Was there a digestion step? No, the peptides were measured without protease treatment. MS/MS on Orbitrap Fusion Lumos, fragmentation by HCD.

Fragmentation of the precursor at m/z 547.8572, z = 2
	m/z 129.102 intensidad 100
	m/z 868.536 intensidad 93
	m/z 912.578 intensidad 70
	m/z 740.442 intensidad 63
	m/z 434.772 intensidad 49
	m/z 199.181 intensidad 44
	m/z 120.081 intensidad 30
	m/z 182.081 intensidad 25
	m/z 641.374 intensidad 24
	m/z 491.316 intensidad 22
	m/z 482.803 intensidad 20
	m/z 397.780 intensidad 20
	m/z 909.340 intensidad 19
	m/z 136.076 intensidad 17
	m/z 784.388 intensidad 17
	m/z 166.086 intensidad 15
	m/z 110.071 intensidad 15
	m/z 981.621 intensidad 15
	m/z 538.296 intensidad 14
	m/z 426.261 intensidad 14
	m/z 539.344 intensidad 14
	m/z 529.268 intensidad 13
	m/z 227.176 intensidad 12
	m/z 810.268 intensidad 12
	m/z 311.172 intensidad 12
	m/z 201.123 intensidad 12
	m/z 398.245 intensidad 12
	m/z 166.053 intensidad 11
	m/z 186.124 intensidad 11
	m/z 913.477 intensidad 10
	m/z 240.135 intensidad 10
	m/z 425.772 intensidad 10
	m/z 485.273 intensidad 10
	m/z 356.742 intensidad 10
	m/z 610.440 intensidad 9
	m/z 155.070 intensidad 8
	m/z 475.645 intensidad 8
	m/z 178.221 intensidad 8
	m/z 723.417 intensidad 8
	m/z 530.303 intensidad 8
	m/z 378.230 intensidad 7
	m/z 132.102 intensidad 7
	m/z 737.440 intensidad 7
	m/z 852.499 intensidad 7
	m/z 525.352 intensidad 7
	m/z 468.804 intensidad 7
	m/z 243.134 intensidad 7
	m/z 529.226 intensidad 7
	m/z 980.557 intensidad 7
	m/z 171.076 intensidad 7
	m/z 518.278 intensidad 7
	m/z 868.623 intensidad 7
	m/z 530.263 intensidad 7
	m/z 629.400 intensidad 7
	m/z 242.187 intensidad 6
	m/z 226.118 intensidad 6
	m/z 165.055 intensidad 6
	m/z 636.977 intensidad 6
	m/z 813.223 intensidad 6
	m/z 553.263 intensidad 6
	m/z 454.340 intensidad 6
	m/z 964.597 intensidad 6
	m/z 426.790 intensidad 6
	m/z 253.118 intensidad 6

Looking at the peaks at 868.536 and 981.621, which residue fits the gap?
Spacing 113.085 -> leucine or isoleucine (L/I), residue mass 113.084.

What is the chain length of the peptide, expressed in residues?
Number of residues: 9.

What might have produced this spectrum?
LLKVRPQQL - 0.99

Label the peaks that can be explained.
y1 at 132.102, y4 at 485.273, y5 at 641.374, y6 at 740.442, y7 at 868.536, y7++ at 434.772, y8 at 981.621, y8++ at 491.316, b2 at 227.176, b4 at 454.340, b5 at 610.440, y2-NH3 at 243.134, y6-NH3 at 723.417, y7-NH3++ at 426.261, y8-NH3 at 964.597, y8-NH3++ at 482.803, a2 at 199.181, p-NH3++ at 539.344, int PQ at 226.118, int LK at 242.187

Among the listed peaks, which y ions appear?
y1, y4, y5, y6, y7 and y8.

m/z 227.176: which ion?
m/z 227.176 represents b2, namely the first 2 residues (LL), charge 1+.

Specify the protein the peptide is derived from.
Inter-alpha-trypsin inhibitor heavy chain H4 (ITIH4, Q14624), residues 160 to 168; the same sequence is also encoded elsewhere (other genes: 1).

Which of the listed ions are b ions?
b2, b4 and b5.